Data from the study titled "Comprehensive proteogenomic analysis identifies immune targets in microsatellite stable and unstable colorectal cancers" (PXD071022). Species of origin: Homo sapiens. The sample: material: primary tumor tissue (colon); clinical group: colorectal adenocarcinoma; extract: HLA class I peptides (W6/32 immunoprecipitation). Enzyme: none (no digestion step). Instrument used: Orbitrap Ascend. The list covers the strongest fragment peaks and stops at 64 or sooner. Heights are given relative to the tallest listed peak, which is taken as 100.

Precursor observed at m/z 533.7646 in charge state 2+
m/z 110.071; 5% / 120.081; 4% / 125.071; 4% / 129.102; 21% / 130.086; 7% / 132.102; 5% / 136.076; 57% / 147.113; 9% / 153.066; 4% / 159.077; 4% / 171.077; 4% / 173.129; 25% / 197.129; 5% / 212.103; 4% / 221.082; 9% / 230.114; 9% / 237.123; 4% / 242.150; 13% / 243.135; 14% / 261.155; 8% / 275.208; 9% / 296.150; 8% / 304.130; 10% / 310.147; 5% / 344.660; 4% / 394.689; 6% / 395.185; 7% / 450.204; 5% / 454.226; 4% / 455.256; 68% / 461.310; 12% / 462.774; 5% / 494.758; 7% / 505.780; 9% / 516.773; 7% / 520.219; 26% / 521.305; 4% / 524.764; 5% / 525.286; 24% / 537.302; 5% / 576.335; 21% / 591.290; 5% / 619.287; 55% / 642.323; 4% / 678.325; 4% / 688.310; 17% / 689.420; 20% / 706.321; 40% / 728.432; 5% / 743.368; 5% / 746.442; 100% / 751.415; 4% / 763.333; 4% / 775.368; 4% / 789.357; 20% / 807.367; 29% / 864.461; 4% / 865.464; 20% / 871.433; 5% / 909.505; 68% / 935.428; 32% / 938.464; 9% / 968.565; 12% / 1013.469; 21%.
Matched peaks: 132.102: y1, 242.150: y2-H2O, 243.135: y2-NH3, 310.147: b5^2, 344.660: b6-H2O^2, 395.185: b7-H2O^2, 520.219: b4, 524.764: prec-H2O^2, 591.290: a5, 619.287: b5, 642.323: b6-CH4SO, 678.325: a6, 688.310: b6-H2O, 706.321: b6, 743.368: b7-CH4SO, 789.357: b7-H2O, 807.367: b7, 871.433: b8-CH4SO, 935.428: b8
What it could be:
#1 RSM[Oxidation]EVSTQL	very high, 99%
Mods: oxidation on M3
Chemical formula: C42H75N13O17S
Calculated mass: 1065.5125 Da
Precursor error: +2.0 ppm
Bond coverage: 5 of 8
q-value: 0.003
From protein: Structural maintenance of chromosomes protein 3 (SMC3, Q9UQE7)
Species: Homo sapiens
Measured neutral mass: 1065.515 Da
Residues whose order the peaks leave open: R1-E4
Likely co-fragmented peptide: GTYGLDSVKK/2 at m/z 534.29, with 147.113: y1, 159.077: b2, 275.208: y2, 461.310: y4, 576.335: y5, 689.420: y6, 746.442: y7, 909.505: y8